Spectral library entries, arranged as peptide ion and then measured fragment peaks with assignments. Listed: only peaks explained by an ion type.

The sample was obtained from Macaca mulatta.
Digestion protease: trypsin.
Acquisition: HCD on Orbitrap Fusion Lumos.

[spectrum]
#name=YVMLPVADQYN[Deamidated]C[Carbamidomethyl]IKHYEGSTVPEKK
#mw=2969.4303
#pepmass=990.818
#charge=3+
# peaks
  [235.144,614] "a2"
  [263.139,1000] "b2"
  [268.164,80] "internal PVA"
  [275.208,124] "y2"
  [355.198,161] "internal PEK"
  [376.169,90] "b3-18"
  [383.192,79] "internal PVAD"
  [394.180,499] "b3"
  [501.304,586] "y4"
  [845.481,113] "y8"
  [974.504,83] "y9"
  [1041.507,79] "y17^2+"
  [1137.579,93] "y10"
  [1232.595,855] "y21^2+"
  [1274.621,154] "y11"
  [1354.639,99] "y23^2+"
  [1675.850,119] "y14"
  [1790.871,86] "y15"
Match confidence: 0.95